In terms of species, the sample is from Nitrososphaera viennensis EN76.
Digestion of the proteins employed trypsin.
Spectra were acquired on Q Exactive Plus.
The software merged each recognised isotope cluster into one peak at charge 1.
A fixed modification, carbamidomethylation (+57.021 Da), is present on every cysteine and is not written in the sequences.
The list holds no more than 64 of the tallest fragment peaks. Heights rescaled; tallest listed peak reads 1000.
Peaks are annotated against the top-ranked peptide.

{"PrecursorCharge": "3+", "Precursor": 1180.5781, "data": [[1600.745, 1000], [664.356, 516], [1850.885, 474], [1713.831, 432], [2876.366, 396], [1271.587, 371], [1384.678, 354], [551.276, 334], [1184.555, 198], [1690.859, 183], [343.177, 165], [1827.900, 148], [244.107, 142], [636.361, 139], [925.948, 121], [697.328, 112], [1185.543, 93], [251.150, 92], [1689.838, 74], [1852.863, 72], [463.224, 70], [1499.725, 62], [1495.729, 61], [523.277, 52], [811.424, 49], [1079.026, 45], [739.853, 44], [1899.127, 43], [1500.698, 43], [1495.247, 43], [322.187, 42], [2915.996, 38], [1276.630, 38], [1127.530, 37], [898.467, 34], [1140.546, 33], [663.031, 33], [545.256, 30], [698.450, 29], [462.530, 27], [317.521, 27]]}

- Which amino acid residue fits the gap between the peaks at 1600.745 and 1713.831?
  Gap 113.086: leucine or isoleucine (L/I), residue mass 113.084.

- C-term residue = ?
  R, that is, arginine.

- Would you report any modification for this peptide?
  Modifications to report: none.

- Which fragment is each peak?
  244.11 -> b2+ | 251.15 -> int(HI) | 322.19 -> int(AHI) | 343.18 -> b3+ | 463.22 -> y5+ | 523.28 -> a5+ | 551.28 -> b5+ | 636.36 -> a6+ | 664.36 -> b6+ | 697.33 -> y7+ | 811.42 -> b7+ | 898.47 -> b8+ | 925.95 -> y18++ | 1127.53 -> y11+ | 1184.56 -> y12+ | 1271.59 -> y13+ | 1384.68 -> y14+ | 1495.25 -> y28++ | 1600.75 -> y16+ | 1689.84 -> b15+ | 1713.83 -> y17+ | 1850.89 -> y18+ | 2876.37 -> y27+

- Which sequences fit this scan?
  WGVAHIFSSYNNTLVHITDLSGSETISFSSGGR
ID confidence: 99%

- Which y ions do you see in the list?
  y5, y7, y11, y12, y13, y14, y16, y17, y18, y27 and y28.

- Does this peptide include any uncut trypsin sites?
  There are none.

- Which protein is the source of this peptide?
  Small ribosomal subunit protein uS11 (rps11p, A0A060HQE8), residues 12 to 44.

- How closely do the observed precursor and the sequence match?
  The theoretical m/z is 1180.5778, which gives an error of +0.2 ppm.